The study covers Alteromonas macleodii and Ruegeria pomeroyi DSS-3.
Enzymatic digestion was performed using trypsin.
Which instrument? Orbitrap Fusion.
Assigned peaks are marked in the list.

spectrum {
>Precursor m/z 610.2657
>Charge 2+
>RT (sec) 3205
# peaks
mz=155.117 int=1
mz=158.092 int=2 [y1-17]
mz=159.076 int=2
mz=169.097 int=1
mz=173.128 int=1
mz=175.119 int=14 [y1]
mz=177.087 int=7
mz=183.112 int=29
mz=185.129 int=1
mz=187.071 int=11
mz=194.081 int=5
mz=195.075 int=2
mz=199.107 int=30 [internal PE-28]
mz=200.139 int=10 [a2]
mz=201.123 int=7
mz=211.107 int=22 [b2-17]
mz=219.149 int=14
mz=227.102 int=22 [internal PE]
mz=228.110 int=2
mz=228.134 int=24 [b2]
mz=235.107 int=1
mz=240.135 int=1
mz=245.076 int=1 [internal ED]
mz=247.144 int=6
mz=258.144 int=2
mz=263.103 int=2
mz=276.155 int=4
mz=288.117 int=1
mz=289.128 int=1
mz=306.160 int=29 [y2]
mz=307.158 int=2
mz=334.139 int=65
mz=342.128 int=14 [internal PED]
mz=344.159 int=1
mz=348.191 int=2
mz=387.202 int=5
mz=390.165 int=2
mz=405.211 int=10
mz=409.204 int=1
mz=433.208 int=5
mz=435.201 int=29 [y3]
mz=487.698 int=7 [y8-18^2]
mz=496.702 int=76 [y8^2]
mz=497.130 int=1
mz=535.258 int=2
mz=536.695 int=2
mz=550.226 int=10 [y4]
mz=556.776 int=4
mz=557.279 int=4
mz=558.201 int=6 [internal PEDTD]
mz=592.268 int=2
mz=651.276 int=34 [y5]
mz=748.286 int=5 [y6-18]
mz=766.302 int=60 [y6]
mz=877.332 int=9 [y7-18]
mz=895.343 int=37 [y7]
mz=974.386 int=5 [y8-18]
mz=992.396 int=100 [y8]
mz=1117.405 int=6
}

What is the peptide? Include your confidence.
LNPEDTDEMR
Probability correct: 0.99

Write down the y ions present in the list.
y1, y2, y3, y4, y5, y6, y7 and y8.